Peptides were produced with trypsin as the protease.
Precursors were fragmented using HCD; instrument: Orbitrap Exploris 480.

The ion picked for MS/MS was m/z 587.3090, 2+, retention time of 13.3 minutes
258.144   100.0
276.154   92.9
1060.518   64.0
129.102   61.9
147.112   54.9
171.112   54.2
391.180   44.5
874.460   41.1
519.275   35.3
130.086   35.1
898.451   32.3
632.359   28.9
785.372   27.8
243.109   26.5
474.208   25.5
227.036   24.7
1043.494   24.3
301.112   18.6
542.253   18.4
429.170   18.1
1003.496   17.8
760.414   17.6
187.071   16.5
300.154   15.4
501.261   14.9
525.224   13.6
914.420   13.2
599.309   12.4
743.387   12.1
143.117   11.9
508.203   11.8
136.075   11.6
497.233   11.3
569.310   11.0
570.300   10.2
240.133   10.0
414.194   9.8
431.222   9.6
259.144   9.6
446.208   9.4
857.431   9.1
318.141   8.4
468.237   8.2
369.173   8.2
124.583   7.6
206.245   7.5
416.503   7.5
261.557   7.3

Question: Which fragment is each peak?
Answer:
mz,ion
258.144,y2-H2O
276.154,y2
1060.518,y9
129.102,y1-H2O
147.112,y1
171.112,b2
391.180,y3
874.460,y7
519.275,y4
130.086,y1-NH3
898.451,b8
632.359,y5
243.109,internal NQ
1043.494,y9-NH3
301.112,internal GEN
542.253,b5
429.170,internal GENQ
1003.496,y8
760.414,y6
187.071,internal GE
300.154,b3
501.261,y4-H2O
525.224,b5-NH3
743.387,y6-NH3
143.117,a2
414.194,b4
857.431,y7-NH3

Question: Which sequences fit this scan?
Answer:
* IGENQIKDEK (99%)

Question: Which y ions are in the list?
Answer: y1, y2, y3, y4, y5, y6, y7, y8 and y9.

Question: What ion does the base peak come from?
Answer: mz=258.144; ion=y2-H2O; description=the last 2 residues (EK), charge 1+ after loss of water

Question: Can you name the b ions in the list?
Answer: b2, b3, b4, b5 and b8.

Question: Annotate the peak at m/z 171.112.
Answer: m/z: 171.112 | Ion: b2 | Description: the first 2 residues (IG), charge 1+